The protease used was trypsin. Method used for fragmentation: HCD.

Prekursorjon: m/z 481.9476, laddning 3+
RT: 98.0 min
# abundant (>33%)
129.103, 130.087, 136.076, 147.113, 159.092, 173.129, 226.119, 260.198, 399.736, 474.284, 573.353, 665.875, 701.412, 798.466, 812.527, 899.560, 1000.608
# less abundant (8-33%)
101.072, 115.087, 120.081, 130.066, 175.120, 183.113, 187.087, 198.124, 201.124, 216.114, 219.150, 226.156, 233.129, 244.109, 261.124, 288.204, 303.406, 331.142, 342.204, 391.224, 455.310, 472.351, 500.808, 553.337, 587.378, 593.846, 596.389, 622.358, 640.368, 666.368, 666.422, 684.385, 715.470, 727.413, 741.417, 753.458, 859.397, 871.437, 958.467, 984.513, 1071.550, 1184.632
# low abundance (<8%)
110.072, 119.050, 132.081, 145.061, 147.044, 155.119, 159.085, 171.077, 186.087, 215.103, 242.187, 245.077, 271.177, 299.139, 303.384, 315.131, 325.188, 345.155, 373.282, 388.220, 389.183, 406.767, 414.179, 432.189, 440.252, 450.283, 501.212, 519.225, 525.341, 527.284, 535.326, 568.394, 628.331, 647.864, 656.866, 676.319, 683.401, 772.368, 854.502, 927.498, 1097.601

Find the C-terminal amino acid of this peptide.
Lysine, i.e. K.

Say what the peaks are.
147.113 y1
260.198 y2
373.282 y3
472.351 y4
587.378 y5
715.470 y6
812.527 y7
406.767 y7^2
899.560 y8
450.283 y8^2
1000.608 y9
500.808 y9^2
593.846 y10^2
622.358 y11^2
665.875 y12^2
201.124 b2
1071.550 b10
1184.632 b11
129.103 y1-H2O
130.087 y1-NH3
242.187 y2-H2O
656.866 y12-H2O^2
183.113 b2-H2O
173.129 a2
331.142 int SGW
345.155 int GWT
432.189 int SGWT
440.252 int PKDV
553.337 int PKDVI
666.422 int PKDVIL
159.092 immonium W

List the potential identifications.
1. ISGWTSPKDVILK | 99%
Probable co-eluting peptide: YPQVWLR, charge 2, m/z 481.27; its peaks: y1 175.120, b2 261.124, y2 288.204, b3 389.183, y3 474.284, y4 573.353, y5 701.412, y6 798.466